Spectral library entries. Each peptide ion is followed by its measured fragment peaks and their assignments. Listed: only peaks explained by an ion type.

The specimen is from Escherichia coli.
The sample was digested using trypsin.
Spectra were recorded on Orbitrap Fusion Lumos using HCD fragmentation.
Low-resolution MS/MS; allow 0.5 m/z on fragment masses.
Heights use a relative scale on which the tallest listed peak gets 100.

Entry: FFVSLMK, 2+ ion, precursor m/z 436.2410
129.12 79 y1-H2O
147.13 68 y1
267.20 100 a2
277.20 20 b2-H2O
278.22 74 y2
295.14 26 b2
391.27 39 y3
478.27 52 y4
577.33 54 y5
578.33 19 y5 13C
724.39 26 y6
ID confidence: 99%

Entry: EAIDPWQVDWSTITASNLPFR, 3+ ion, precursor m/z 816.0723
120.17 25 imm(F)
157.18 35 y1-H2O
159.15 61 imm(W)
173.16 59 a2
175.19 30 y1
201.14 56 b2
314.28 16 b3
402.27 28 y3-NH3
411.29 20 b4-H2O
419.32 46 y3
532.36 23 y4
646.42 21 y5
733.44 54 y6
734.44 19 y6 13C
804.45 51 y7
805.47 22 y7 13C
905.52 100 y8
906.55 53 y8 13C
939.52 16 b8
1018.64 24 y9
1019.70 17 y9 13C
1036.61 15 b9-H2O
ID confidence: 99%

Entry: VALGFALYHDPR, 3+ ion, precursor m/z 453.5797
110.22 13 imm(H)
120.16 26 imm(F)
136.13 21 imm(Y)
143.22 28 a2
157.16 12 y1-H2O
171.23 25 b2
175.19 28 y1
272.24 100 y2
418.27 7 b8²⁺
436.25 18 y7²⁺
687.35 9 y5
ID confidence: 99%